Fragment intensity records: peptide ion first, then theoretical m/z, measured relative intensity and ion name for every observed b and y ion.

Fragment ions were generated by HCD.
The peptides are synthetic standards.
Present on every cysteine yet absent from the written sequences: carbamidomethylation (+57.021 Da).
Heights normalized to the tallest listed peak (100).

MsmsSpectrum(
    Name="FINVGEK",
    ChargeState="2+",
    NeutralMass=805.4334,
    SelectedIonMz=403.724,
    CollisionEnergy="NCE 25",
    Mz=np.array([147.113, 261.160, 276.155, 330.190, 333.177, 375.203, 432.245, 474.271, 531.293, 546.288, 659.372]),
    abundance=np.array([3, 12, 2, 1, 14, 5, 8, 1, 1, 100, 28]),
    ion=["y1", "b2", "y2", "y6++", "y3", "b3", "y4", "b4", "b5", "y5", "y6"]
)

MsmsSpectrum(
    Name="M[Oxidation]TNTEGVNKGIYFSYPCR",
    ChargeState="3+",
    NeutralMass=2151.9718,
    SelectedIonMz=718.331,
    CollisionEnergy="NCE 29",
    Mz=np.array([175.119, 216.605, 249.090, 363.133, 415.187, 432.202, 464.181, 524.740, 581.282, 593.224, 595.266, 645.819, 682.298, 702.840, 749.313, 752.374, 780.885, 829.366, 845.406, 895.930, 952.952, 991.451, 992.429, 1003.475, 1048.473, 1105.514, 1161.557, 1162.535, 1290.630, 1404.673]),
    abundance=np.array([15, 4, 54, 12, 16, 67, 9, 10, 4, 4, 33, 8, 91, 16, 3, 4, 45, 82, 32, 32, 53, 5, 100, 20, 11, 16, 9, 59, 9, 10]),
    ion=["y1", "y3++", "b2", "b3", "y6++", "y3", "b4", "b10++", "b11++", "b5", "y4", "y10++", "y5", "y11++", "b7", "y12++", "y13++", "y6", "y14++", "y15++", "y16++", "b9", "y7", "y17++", "b10", "y8", "b11", "y9", "y10", "y11"]
)

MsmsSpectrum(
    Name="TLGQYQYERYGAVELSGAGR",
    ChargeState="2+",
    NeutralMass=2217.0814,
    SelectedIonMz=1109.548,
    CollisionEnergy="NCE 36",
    Mz=np.array([175.119, 215.139, 232.140, 272.160, 303.178, 360.199, 400.219, 447.231, 560.315, 563.282, 618.328, 682.849, 689.358, 691.341, 715.839, 764.381, 765.373, 788.426, 828.410, 854.404, 859.463, 909.942, 916.485, 983.447, 993.981, 1002.482, 1059.024, 1079.548, 1139.548, 1235.649, 1359.633, 1430.670, 1529.738, 1658.781, 1771.865, 1858.897, 1986.956]),
    abundance=np.array([65, 66, 17, 16, 14, 30, 36, 42, 100, 14, 66, 4, 30, 5, 4, 8, 5, 18, 12, 4, 16, 9, 59, 5, 5, 12, 9, 84, 15, 5, 7, 7, 10, 28, 5, 4, 6]),
    ion=["y1", "b2", "y2", "b3", "y3", "y4", "b4", "y5", "y6", "b5", "y12++", "y13++", "y7", "b6", "b12++", "y14++", "b13++", "y8", "y15++", "b7", "y9", "y16++", "y10", "b8", "b18++", "y18++", "y19++", "y11", "b9", "y12", "b11", "b12", "b13", "b14", "b15", "b16", "b18"]
)